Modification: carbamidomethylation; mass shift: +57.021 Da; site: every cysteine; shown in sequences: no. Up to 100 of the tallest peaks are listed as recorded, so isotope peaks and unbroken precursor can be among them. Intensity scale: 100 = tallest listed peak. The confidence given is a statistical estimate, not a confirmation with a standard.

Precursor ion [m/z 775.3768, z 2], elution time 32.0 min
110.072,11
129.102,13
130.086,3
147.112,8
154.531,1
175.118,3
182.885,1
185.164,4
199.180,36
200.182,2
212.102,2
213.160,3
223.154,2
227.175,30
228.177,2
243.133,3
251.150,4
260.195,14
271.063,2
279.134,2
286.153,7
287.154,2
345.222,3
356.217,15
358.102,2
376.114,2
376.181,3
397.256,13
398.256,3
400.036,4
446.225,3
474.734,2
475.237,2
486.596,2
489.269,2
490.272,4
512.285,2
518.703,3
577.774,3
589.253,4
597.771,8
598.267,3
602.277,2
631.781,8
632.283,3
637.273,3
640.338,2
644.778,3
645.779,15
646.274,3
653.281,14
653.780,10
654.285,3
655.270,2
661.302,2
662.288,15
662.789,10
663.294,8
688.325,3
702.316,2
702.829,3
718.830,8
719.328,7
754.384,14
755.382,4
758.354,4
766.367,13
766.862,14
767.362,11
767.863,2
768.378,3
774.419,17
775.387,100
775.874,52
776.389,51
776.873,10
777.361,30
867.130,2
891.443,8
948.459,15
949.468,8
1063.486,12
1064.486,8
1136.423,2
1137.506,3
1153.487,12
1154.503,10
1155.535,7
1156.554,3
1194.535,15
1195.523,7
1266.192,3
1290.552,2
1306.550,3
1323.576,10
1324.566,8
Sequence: LLEMDGHNQDHLK
Chance of being right: 0.99
Modified residues: none
Molecular formula: C65H104N20O22S
Theoretical neutral mass: 1548.7355 Da
Measured neutral mass: 1548.739 Da
Order not fixed by the main ion series: none
Fragment matches:
y1 147.112
y2 260.195
y3 397.256
y4 512.285
y5 640.338
y6 754.384
y7 891.443
y7^2 446.225
y8 948.459
y8^2 474.734
y9 1063.486
y10 1194.535
y10^2 597.771
y11 1323.576
y11^2 662.288
y12^2 718.830
b2 227.175
b3 356.217
b5 602.277
b10 1153.487
b11 1290.552
b11^2 645.779
b12^2 702.316
y1-H2O 129.102
y1-NH3 130.086
y10-NH3^2 589.253
y11-NH3 1306.550
y11-H2O^2 653.281
b11-NH3^2 637.273
a2 199.180
prec-H2O^2 766.367
prec-NH3^2 766.862
int(HL-CO) 223.154
int(LE) 243.133
int(HL) 251.150
int(EMD) 376.114
Imm-H 110.072
a2 iso1 200.182
b2 iso1 228.177
y3 iso1 398.256
y8^2 iso1 475.237
y11-H2O^2 iso1 653.780
y11-H2O^2 iso2 654.285
y11^2 iso1 662.789
y11^2 iso2 663.294
y12^2 iso1 719.328
y6 iso1 755.382
prec-NH3^2 iso1 767.362
prec-NH3^2 iso2 767.863
y8 iso1 949.468
y9 iso1 1064.486

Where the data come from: The sample derives from Homo sapiens. Recorded for this sample: strain: K562; treatment: none (nuclear proteome); extract: nuclear extract, FASP digest; method: label-free, SAX fractionation; fraction: SAX pH 6. Proteins were proteolysed with trypsin. Dissociation method: HCD.